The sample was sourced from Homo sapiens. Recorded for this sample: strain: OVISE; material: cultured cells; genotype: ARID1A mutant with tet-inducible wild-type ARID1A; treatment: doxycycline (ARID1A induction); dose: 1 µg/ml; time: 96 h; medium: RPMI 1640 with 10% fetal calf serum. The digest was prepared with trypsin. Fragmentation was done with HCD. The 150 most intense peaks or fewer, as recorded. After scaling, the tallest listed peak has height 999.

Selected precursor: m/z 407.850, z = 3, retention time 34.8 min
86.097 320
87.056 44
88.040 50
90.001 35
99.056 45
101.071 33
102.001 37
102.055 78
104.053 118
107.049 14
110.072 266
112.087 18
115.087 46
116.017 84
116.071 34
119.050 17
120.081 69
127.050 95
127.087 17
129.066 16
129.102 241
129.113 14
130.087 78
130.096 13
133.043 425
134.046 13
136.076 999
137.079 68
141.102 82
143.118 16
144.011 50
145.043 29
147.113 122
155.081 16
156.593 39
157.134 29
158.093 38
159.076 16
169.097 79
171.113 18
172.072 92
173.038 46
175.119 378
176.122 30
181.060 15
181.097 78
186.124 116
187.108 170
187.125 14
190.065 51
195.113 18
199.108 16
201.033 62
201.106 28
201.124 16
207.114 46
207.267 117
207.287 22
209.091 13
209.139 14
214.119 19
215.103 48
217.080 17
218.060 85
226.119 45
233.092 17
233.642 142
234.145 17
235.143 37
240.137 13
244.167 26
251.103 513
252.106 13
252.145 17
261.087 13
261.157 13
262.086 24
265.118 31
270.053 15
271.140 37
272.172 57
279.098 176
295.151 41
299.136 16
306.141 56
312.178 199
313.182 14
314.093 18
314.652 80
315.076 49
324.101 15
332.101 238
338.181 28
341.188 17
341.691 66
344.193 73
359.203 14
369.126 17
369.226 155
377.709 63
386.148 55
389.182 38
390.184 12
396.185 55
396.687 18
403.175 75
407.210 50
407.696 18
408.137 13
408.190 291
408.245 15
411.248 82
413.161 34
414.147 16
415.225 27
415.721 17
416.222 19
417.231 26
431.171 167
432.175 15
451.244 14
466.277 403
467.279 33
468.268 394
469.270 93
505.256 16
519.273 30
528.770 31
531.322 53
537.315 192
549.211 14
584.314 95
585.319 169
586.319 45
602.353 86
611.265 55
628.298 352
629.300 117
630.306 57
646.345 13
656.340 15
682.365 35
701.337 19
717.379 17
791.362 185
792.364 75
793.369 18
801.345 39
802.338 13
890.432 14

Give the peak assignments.
175.12 [y1 +R]; 312.18 [y2 +H]; 156.59 [y2^2]; 411.25 [y3 +V]; 468.27 [y4 +G]; 628.30 [y5 +C[+57.0215]]; 314.65 [y5^2]; 791.36 [y6 +Y]; 396.19 [y6^2]; 890.43 [y7 +V]; 218.06 [b2 +C[+57.0215]G]; 332.10 [b3 +N]; 431.17 [b4 +V]; 158.09 [y1-NH3]; 295.15 [y2-NH3]; 451.24 [y4-NH3]; 306.14 [y5-NH3^2]; 314.09 [b3-H2O]; 315.08 [b3-NH3]; 413.16 [b4-H2O]; 414.15 [b4-NH3]; 133.04 [a1]; 190.07 [a2]; 403.18 [a4]; 611.27 [parent^2]; 172.07 [int. GN]; 186.12 [int. NV-CO]; 214.12 [int. NV]; 271.14 [int. GNV]; 324.10 [int. YC[+57.0215]]; 87.06 [imm. N]; 110.07 [imm. H]; 112.09 [imm. R-NH3]; 129.11 [imm. R]; 136.08 [imm. Y]; 134.05 [a1 isotope]; 137.08 [imm. Y isotope]; 176.12 [y1 isotope]; 187.13 [int. NV-CO isotope]; 313.18 [y2 isotope]; 396.69 [y6^2 isotope]; 432.18 [b4 isotope]; 469.27 [y4 isotope]; 629.30 [y5 isotope]; 630.31 [y5 2nd isotope]; 792.36 [y6 isotope]; 793.37 [y6 2nd isotope]

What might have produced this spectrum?
C[+57.0215]GNVYC[+57.0215]GVHR
How sure: 99%

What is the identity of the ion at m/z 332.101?
The peak at m/z 332.101 is b3: the first 3 residues (CGN), charge 1+.

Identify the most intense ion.
The identity of the m/z 136.076 peak is imm. Y: the immonium ion of tyrosine.

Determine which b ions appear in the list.
b2, b3 and b4.

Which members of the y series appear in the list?
y1, y2, y3, y4, y5, y6 and y7.